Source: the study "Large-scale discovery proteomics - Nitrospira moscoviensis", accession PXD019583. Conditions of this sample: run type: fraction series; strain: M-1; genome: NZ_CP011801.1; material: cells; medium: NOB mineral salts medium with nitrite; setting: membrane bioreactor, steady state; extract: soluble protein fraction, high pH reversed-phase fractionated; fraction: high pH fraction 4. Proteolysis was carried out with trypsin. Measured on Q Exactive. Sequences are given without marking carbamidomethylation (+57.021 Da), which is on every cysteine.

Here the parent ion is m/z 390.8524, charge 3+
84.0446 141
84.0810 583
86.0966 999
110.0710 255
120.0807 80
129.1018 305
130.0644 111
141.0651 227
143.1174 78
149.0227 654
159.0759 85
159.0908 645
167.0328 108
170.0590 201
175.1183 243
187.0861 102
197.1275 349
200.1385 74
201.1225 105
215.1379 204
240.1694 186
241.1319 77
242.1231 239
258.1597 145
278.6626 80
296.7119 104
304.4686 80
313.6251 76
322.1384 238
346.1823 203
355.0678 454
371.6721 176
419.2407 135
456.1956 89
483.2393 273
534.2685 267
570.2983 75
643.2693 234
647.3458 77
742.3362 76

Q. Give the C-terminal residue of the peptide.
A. R = arginine.

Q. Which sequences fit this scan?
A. ELWVCHGNR - near certain

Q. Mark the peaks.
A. 84.0446: E-H2O immonium, 86.0966: L/I immonium, 110.0710: H immonium, 159.0908: W immonium, 175.1183: y1+, 215.1379: a2+, 242.1231: y4++, 313.6251: y5-NH3++, 322.1384: y5++, 346.1823: y3+, 371.6721: y6++, 456.1956: y7-NH3++, 483.2393: y4+, 643.2693: y5+, 742.3362: y6+

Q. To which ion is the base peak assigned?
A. The ion observed at m/z 86.0966 is L/I immonium. It represents the immonium ion of leucine or isoleucine.

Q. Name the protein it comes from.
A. 50S ribosomal protein L21 (NITMOv2_1282, A0A0K2G9U1), residues 97 to 105.

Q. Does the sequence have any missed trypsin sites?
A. Missed cleavages: none.